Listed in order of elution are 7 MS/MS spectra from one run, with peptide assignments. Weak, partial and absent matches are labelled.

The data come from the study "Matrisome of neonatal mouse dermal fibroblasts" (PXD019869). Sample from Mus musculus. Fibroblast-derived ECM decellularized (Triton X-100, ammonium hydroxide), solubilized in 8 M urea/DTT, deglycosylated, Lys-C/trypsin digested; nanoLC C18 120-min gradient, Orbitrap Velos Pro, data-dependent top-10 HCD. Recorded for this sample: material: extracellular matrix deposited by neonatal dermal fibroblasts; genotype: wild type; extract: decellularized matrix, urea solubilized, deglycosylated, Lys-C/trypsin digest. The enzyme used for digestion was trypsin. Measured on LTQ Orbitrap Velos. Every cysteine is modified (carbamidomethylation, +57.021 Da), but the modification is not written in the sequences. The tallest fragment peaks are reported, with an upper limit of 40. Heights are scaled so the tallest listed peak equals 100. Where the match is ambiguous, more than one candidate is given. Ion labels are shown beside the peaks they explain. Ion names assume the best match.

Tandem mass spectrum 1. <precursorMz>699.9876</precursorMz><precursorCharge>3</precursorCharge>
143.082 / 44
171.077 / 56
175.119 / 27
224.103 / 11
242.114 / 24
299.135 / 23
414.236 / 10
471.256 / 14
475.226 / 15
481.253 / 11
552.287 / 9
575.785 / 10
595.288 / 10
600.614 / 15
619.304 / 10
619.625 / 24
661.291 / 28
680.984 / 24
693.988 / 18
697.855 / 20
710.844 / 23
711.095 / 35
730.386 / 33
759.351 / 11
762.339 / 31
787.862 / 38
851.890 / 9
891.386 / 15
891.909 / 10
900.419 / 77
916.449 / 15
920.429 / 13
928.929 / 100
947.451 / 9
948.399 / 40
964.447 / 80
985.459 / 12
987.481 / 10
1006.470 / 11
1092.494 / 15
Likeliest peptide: no confident match

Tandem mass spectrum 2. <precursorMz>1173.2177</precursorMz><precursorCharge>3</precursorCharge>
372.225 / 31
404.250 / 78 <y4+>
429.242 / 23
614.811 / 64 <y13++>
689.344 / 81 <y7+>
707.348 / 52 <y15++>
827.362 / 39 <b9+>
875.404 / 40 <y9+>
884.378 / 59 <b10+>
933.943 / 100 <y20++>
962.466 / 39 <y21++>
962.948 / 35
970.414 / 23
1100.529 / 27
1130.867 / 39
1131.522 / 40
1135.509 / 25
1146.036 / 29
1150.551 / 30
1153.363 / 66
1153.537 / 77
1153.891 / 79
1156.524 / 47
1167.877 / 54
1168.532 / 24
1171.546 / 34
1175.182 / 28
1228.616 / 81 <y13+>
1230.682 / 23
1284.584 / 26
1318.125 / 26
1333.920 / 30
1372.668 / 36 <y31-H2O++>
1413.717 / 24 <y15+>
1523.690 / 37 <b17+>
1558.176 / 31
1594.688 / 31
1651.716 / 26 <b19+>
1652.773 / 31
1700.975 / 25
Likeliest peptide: GAP[Oxidation]GDRGEAGPP[Oxidation]GPAGFAGPP[Oxidation]GADGQPGAKGEP[Oxidation]GDTGVK
Confidence in the match: speculative
Other contenders: GAP[Oxidation]GDRGEAGPPGP[Oxidation]AGFAGPP[Oxidation]GADGQPGAKGEP[Oxidation]GDTGVK [speculative]

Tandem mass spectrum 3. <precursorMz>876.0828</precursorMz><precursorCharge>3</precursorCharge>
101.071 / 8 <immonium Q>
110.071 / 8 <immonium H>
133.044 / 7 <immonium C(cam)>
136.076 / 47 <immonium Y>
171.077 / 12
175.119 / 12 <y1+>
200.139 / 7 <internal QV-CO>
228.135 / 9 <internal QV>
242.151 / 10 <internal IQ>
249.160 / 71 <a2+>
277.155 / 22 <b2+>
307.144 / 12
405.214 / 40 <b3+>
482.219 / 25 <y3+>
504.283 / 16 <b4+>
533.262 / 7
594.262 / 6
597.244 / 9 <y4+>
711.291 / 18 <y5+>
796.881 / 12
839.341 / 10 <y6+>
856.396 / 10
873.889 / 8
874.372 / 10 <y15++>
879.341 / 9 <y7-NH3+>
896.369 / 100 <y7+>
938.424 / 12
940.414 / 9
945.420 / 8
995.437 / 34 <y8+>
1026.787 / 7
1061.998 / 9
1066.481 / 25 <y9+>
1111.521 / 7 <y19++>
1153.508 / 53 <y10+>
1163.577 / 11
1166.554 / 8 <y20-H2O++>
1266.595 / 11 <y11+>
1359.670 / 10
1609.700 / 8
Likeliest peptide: YIQVVYLHN[Deamidated]NN[Deamidated]ISAVGQNDFCR
Confidence in the match: speculative
Other contenders: YIQVVYLHN[Deamidated]N[Deamidated]NISAVGQNDFCR [speculative]; YIQVVYLHNN[Deamidated]N[Deamidated]ISAVGQNDFCR [speculative]; YIQVVYLHN[Deamidated]NNISAVGQNDFCR as its M+1 isotope [speculative]

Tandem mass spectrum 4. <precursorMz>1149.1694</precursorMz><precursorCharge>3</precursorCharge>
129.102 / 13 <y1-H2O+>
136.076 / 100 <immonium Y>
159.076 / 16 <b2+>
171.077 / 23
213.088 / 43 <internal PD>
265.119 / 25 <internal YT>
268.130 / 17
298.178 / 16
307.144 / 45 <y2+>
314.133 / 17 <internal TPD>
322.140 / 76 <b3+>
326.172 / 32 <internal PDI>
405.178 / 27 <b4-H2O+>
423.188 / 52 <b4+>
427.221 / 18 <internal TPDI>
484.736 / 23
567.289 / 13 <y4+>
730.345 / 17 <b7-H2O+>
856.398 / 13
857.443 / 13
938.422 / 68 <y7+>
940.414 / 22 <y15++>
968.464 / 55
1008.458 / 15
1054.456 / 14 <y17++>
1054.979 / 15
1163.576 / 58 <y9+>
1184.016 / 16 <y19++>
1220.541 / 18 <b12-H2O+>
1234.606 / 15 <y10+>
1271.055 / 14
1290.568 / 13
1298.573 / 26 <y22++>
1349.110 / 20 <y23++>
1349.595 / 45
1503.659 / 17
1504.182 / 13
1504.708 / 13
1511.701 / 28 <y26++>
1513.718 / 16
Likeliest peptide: TGYTPDITGTACVDLNECNQAPKPCNFICK as its M+1 isotope
Confidence in the match: fair

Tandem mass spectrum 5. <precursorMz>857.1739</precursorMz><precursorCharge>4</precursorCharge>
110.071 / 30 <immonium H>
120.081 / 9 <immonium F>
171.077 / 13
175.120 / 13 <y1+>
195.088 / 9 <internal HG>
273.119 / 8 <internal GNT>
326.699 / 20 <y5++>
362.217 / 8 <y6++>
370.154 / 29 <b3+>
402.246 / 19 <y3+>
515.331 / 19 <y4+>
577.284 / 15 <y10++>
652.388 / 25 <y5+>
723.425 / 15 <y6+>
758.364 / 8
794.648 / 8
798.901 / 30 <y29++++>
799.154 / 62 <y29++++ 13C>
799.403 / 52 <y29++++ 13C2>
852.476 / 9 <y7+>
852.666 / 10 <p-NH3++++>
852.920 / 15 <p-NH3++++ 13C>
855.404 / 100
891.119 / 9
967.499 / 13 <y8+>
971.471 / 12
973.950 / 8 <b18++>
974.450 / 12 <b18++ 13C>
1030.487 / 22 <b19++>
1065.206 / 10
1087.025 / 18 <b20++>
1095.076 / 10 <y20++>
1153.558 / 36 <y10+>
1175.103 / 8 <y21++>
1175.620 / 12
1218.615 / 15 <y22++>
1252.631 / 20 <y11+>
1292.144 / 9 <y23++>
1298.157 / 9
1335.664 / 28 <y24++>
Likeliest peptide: TMHGNTISFSCGLTRPGELIVGEDEAHIVQR as its M+1 isotope
Confidence in the match: firm
Modifications: only the fixed ones | Elemental formula: C145H234N44O48S2 | Cleavages seen: 18 of 30 | Order taken from the database: T1-M2, G4-I7, G12-E18, G22-E23, V29-Q30

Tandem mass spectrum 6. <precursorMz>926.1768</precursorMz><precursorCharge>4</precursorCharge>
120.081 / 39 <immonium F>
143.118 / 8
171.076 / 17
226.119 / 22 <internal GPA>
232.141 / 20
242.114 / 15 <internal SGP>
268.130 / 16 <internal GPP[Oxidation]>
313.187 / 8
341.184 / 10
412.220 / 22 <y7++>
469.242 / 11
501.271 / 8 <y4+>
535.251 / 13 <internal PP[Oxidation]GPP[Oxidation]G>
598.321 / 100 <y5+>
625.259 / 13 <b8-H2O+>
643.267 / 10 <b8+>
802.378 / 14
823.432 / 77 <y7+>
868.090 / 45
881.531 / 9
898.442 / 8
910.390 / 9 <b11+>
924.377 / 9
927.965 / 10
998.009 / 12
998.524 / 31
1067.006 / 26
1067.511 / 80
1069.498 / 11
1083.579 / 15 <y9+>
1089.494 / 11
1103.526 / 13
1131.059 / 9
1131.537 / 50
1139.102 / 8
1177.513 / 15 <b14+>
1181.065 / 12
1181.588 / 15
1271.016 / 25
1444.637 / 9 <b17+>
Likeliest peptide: TGDSGPAGPP[Oxidation]GPP[Oxidation]GPP[Oxidation]GP[Oxidation]PGPPSGGYDFSFLPQPPQEK
Confidence in the match: speculative
Other contenders: TGDSGPAGPP[Oxidation]GPP[Oxidation]GP[Oxidation]PGPP[Oxidation]GPPSGGYDFSFLPQPPQEK [speculative]

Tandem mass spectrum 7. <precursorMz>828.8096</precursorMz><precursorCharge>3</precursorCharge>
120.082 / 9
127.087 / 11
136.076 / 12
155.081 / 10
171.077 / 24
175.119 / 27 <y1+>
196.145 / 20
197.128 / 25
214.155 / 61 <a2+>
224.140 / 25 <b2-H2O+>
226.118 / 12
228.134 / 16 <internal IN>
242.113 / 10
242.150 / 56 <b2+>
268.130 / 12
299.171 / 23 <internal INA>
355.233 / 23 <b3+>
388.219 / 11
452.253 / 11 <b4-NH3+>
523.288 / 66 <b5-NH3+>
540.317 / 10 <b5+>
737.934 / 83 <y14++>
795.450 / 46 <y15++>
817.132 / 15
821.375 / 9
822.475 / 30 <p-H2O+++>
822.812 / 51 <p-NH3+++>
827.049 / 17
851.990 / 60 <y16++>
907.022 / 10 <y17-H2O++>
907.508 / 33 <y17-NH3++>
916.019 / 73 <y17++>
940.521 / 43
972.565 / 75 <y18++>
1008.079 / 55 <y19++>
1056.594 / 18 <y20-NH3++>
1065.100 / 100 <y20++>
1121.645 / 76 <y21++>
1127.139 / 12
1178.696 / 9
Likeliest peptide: QLINALQIN[Deamidated]NTAVGHALVLPARR as its M+1 isotope
Confidence in the match: good
Modifications: deamidation on N9 | Elemental formula: C109H187N35O31 | Cleavages seen: 9 of 22 | Order taken from the database: Q1-L2, N10-R22